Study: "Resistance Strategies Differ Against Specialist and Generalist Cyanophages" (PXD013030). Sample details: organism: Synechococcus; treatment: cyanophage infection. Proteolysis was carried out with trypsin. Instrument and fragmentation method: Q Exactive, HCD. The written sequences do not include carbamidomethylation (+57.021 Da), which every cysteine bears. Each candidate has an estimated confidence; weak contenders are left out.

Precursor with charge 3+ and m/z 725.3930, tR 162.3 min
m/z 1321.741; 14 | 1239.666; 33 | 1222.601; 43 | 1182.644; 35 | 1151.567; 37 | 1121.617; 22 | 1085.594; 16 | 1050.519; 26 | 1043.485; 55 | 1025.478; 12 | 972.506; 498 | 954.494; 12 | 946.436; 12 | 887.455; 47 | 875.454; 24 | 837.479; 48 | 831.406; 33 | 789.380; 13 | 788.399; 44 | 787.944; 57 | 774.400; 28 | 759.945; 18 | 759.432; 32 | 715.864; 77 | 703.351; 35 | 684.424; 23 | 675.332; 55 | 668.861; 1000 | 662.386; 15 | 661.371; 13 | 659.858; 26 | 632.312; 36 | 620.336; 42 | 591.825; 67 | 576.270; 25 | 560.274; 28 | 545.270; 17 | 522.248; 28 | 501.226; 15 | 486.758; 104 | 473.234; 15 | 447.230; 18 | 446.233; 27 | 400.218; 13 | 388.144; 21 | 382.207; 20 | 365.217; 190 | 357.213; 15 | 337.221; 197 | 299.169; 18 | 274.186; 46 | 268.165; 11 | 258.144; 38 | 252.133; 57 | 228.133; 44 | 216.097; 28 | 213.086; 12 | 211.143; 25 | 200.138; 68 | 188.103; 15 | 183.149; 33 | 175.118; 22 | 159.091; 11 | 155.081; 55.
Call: NTN[Deamidated]GIVGPVSLTQAHPVLVEK
Confidence: very likely
Modifications: deamidation on N3
Formula: C96H160N26O31
Mass error: -7.9 ppm
Explained intensity: 9%
Backbone bonds with an ion: 8 of 20
Observed mass: 2173.157 Da
Residues the ladder does not order: N1-T2, N3-G4, P8-V9, S10-L11, T12-H15, P16-K21
Interpreted peaks: 188.103 -> a(2)+; 216.097 -> b(2)+; 258.144 -> y(2)-H2O+; 357.213 -> y(3)-H2O+; 388.144 -> b(4)+; 473.234 -> a(5)+; 501.226 -> b(5)+; 661.371 -> y(12)++; 684.424 -> y(6)+; 759.432 -> y(14)++; 787.944 -> y(15)++; 837.479 -> y(16)++; 1121.617 -> y(10)+; 1321.741 -> y(12)+